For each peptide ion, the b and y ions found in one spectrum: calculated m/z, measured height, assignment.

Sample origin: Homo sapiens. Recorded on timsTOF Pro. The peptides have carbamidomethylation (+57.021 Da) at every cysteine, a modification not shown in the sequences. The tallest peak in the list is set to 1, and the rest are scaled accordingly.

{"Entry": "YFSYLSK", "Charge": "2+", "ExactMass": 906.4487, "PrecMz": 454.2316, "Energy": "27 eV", "data": [[234.145, 0.358, "y(2)+"], [311.139, 0.492, "b(2)+"], [347.229, 0.455, "y(3)+"], [398.171, 0.406, "b(3)+"], [510.292, 0.289, "y(4)+"], [597.324, 1.000, "y(5)+"], [744.393, 0.829, "y(6)+"]]}

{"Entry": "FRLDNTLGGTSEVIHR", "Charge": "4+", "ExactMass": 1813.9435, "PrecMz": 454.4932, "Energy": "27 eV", "data": [[304.177, 0.333, "b(2)+"], [312.178, 0.444, "y(2)+"], [323.669, 0.601, "b(5)++"], [374.193, 0.657, "b(6)++"], [417.261, 0.495, "b(3)+"], [421.230, 0.404, "y(7)++"], [425.262, 0.651, "y(3)+"], [449.741, 0.677, "y(8)++"], [478.251, 0.449, "y(9)++"], [524.330, 0.434, "y(4)+"], [532.288, 0.258, "b(4)+"], [534.793, 0.490, "y(10)++"], [646.318, 0.520, "b(12)++"], [646.331, 0.490, "b(5)+"], [653.373, 1.000, "y(5)+"], [740.405, 0.642, "y(6)+"], [747.378, 0.217, "b(6)+"], [898.474, 0.212, "y(8)+"], [917.484, 0.096, "b(8)+"], [955.496, 0.278, "y(9)+"]]}

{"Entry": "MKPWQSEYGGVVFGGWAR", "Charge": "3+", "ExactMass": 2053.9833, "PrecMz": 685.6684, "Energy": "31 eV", "data": [[347.177, 0.532, "y(6)++"], [489.257, 0.345, "y(4)+"], [503.267, 0.914, "y(10)++"], [543.275, 0.475, "b(4)+"], [546.278, 0.669, "y(5)+"], [582.761, 0.482, "b(10)++"], [584.799, 0.748, "y(11)++"], [632.295, 0.611, "b(11)++"], [693.347, 1.000, "y(6)+"], [758.365, 0.374, "b(6)+"], [792.415, 0.439, "y(7)+"], [887.408, 0.259, "b(7)+"], [1005.526, 0.576, "y(10)+"], [1164.514, 0.417, "b(10)+"], [1263.583, 0.655, "b(11)+"], [1362.651, 0.209, "b(12)+"]]}